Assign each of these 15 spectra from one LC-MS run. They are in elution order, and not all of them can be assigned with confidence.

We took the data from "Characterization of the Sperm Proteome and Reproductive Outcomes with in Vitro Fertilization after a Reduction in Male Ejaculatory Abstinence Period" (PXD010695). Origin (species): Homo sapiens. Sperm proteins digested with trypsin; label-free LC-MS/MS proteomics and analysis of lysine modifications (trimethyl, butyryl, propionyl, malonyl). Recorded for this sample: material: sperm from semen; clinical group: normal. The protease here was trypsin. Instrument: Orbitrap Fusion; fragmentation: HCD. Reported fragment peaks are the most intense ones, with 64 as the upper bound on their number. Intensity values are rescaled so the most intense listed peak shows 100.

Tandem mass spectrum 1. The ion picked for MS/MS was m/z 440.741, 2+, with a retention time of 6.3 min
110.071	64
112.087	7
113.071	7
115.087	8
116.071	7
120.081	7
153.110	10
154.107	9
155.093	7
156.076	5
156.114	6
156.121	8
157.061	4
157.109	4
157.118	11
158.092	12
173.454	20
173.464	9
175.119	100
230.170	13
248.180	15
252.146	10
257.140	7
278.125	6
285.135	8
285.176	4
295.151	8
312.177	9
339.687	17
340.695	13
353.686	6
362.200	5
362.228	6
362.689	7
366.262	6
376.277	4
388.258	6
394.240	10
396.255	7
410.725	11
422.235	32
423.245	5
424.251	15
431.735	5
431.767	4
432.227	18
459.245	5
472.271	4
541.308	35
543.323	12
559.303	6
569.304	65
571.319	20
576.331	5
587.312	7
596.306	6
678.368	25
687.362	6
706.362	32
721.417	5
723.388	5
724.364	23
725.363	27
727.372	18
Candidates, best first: not identified

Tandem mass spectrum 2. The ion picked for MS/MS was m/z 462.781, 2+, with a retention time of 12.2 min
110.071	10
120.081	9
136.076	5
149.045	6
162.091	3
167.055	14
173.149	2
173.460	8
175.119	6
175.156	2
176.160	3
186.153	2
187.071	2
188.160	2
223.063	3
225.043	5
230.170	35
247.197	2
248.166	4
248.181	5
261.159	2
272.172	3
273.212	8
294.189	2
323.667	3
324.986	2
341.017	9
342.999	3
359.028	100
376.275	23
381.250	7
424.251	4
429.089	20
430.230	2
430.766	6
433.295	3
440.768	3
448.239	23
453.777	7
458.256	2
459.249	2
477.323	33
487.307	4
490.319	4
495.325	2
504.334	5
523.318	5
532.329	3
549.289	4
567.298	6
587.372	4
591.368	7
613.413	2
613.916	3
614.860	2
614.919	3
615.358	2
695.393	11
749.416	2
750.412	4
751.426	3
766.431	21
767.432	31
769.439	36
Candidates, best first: no peptide assigned

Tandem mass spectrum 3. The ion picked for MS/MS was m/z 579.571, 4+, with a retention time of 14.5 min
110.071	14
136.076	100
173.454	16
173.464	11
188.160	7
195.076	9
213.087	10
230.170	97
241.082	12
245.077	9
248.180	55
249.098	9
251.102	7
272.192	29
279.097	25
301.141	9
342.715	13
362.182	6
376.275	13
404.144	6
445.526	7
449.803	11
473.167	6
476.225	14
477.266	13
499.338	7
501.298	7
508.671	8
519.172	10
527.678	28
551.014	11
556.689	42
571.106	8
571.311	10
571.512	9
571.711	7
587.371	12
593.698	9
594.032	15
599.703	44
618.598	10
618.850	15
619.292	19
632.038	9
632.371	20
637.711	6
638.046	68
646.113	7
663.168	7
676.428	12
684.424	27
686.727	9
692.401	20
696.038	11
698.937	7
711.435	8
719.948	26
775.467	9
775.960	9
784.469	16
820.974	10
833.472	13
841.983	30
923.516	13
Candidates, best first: no confident match

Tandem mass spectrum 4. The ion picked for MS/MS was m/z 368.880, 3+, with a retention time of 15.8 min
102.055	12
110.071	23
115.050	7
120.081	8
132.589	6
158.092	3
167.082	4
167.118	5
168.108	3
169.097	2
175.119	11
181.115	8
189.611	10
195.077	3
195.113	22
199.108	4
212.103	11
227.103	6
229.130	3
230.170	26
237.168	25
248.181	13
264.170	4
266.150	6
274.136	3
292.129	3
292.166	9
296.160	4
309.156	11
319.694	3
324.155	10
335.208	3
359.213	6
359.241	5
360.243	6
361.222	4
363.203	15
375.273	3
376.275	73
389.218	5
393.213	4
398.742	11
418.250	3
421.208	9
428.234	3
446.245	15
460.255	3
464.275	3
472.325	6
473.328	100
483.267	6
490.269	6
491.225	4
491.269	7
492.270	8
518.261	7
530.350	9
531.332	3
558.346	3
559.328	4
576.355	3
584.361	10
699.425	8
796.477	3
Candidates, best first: unassigned

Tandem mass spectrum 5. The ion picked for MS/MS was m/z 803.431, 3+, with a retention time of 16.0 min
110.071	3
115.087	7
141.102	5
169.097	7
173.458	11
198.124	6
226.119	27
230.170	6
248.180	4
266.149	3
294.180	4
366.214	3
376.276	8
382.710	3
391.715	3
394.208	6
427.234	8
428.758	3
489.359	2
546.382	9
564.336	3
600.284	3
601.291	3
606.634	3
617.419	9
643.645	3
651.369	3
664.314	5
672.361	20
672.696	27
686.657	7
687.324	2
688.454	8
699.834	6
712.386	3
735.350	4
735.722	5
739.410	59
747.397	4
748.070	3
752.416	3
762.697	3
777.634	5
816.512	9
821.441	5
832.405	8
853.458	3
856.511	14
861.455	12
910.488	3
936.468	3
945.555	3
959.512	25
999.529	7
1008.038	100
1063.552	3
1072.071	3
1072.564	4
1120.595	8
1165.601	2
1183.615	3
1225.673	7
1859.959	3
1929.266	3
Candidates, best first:
1. [TMT6plex]-DPPATAAAATSPGSQPPK[TMT6plex]QAS: tentative, 60%
Fragment matches:
| m/z | ion |
|---|---|
| 856.511 | y6 |
| 428.758 | y6(2+) |
| 1225.673 | y10 |
| 853.458 | b7 |
| 1183.615 | b11 |
| 1165.601 | b11-H2O |
| 230.170 | intact tag |

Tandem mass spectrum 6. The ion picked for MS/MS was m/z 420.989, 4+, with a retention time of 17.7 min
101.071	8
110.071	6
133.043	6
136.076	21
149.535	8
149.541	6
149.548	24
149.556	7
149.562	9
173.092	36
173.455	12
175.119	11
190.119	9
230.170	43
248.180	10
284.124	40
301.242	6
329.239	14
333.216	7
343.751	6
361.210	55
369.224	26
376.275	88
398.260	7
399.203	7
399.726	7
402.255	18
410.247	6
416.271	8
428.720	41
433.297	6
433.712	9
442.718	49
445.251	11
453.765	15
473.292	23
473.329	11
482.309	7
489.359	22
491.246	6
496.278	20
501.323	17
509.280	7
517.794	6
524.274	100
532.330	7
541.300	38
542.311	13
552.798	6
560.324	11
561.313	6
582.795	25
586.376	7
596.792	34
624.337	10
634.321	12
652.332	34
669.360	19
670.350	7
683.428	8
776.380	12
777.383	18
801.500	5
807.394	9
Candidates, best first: none found

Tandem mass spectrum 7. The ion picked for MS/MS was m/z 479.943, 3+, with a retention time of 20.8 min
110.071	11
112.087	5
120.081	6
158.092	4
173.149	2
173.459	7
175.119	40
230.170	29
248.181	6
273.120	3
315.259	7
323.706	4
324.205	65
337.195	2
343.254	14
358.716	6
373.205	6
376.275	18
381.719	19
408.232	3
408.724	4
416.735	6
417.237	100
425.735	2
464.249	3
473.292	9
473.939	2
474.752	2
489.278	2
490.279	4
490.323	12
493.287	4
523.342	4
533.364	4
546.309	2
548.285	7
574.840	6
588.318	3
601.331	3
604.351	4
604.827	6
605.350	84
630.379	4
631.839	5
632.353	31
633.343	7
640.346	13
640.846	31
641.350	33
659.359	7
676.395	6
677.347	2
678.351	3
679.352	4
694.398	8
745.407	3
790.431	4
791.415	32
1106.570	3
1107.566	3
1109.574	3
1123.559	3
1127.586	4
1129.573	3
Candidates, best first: unassigned

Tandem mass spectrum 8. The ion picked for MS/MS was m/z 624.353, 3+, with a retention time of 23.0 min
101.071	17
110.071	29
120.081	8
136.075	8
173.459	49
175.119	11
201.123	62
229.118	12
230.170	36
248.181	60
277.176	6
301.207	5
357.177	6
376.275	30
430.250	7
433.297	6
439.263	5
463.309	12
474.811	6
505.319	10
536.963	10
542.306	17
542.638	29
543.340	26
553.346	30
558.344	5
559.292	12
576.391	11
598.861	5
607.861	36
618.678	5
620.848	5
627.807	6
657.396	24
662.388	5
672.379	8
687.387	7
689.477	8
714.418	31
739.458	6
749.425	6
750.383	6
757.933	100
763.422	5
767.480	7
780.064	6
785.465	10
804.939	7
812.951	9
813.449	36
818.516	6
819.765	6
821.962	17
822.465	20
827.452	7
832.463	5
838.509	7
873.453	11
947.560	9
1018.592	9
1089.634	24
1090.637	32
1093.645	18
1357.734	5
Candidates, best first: not identified

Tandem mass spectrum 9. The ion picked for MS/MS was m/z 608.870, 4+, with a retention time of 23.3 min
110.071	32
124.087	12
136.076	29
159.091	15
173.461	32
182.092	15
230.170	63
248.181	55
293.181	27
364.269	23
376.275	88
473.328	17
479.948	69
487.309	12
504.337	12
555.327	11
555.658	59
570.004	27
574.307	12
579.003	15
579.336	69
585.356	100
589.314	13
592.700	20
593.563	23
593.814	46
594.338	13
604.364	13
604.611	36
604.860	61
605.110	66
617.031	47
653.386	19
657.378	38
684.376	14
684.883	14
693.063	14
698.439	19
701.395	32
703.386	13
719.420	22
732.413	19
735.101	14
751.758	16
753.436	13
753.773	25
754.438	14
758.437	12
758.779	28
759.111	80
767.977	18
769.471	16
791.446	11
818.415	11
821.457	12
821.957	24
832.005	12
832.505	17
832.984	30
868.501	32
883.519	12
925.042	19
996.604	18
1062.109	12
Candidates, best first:
1. [TMT6plex]-ALQDLQEEADK[TMT6plex]K[TMT6plex]K[TMT6plex]: tentative, 45%
Fragment matches:
| m/z | ion |
|---|---|
| 376.275 | y1 |
| 364.269 | y3(3+) |
| 767.977 | y7(2+) |
| 832.005 | y8(2+) |
| 592.700 | y9(3+) |
| 657.378 | b4 |
| 753.436 | b5-NH3 |
| 604.364 | p-H2O(4+) |
| 604.611 | p-NH3(4+) |
| 230.170 | intact tag |
| 604.860 | p-NH3(4+) 13C |
| 605.110 | p-NH3(4+) 13C2 |
| 832.505 | y8(2+) 13C |

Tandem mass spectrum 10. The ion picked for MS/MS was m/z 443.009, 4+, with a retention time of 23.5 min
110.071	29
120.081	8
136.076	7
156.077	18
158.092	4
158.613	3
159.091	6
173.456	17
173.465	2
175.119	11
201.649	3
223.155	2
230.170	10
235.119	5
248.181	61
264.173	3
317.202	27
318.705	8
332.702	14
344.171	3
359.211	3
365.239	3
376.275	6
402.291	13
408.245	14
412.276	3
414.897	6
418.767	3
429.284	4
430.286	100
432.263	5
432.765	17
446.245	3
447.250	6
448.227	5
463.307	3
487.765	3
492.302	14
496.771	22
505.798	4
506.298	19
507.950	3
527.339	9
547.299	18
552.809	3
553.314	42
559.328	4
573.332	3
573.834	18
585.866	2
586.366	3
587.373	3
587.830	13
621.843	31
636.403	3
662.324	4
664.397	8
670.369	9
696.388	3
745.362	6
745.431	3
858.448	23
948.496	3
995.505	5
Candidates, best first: none found

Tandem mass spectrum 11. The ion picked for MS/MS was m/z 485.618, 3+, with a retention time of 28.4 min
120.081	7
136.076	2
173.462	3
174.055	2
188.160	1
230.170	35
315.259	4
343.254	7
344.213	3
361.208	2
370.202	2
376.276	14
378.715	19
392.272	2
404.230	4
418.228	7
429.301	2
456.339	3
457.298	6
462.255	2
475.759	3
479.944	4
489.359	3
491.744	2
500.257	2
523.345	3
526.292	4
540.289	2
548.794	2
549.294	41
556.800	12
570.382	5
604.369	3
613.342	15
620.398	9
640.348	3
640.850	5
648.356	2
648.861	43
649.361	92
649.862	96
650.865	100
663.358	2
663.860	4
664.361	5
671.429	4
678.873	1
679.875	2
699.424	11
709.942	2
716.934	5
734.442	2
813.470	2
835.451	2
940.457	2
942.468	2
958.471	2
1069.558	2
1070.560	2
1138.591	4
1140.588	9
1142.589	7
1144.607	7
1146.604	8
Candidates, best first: no peptide assigned

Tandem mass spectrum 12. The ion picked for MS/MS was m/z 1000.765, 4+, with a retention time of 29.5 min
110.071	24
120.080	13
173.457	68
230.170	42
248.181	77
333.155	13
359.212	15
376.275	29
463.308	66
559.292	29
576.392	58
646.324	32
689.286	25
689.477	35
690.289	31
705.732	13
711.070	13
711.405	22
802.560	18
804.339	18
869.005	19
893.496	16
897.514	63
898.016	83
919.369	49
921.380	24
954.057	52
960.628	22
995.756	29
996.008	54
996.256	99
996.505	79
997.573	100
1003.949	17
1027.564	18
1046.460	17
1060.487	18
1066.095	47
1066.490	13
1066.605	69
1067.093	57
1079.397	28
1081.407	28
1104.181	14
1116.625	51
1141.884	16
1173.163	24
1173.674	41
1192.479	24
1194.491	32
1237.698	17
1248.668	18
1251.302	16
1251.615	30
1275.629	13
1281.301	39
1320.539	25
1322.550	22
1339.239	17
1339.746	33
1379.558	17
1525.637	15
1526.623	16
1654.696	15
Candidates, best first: no reliable match

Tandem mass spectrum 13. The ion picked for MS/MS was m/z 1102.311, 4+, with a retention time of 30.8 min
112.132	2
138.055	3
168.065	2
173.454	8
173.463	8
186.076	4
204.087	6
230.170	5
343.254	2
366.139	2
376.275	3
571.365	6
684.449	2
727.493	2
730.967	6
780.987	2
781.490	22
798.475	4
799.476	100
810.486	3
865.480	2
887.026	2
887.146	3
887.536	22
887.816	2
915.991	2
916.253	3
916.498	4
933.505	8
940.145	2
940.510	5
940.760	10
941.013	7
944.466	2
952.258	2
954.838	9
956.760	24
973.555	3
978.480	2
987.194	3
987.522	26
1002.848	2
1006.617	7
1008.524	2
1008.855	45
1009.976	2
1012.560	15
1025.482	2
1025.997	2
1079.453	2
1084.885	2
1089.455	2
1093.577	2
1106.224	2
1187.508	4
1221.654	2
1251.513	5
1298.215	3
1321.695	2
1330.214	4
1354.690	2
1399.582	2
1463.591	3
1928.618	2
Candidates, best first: no reliable match

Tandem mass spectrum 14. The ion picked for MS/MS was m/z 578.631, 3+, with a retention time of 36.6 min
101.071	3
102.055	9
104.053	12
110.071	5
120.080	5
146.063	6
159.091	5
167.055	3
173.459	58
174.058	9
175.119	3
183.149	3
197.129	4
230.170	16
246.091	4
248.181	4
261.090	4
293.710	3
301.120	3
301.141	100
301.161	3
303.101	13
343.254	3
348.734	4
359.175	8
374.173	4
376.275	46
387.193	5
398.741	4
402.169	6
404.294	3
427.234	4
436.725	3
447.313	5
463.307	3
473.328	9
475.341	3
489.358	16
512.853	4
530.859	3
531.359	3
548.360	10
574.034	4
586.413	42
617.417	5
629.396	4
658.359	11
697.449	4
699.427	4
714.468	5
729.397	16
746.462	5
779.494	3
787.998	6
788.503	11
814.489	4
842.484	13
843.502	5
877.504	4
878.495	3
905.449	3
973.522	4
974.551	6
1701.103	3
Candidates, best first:
1. [Acetyl]-MEVMNLMEQPIK[TMT6plex]: good, 95%
Fragment matches:
| m/z | ion |
|---|---|
| 376.275 | y1 |
| 489.358 | y2 |
| 586.413 | y3 |
| 293.710 | y3(2+) |
| 714.468 | y4 |
| 974.551 | y6 |
| 174.058 | b1 |
| 303.101 | b2 |
| 402.169 | b3 |
| 697.449 | y4-NH3 |
| 146.063 | a1 |
| 374.173 | a3 |
| 359.175 | internal MNL |
| 101.071 | Imm-Q |
| 102.055 | Imm-E |
| 104.053 | Imm-M |
| 230.170 | intact tag |

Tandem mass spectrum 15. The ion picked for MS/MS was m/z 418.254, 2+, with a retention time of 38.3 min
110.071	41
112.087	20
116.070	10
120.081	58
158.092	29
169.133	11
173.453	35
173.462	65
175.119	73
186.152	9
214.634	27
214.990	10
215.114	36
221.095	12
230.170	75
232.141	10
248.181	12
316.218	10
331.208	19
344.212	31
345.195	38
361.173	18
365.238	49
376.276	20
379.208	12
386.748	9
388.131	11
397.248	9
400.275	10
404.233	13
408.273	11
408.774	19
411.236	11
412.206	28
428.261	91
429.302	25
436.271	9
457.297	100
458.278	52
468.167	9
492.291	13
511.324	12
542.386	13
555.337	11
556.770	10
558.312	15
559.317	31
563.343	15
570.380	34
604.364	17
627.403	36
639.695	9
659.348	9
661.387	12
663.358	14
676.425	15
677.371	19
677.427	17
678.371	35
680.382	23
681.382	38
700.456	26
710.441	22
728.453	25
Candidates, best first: none found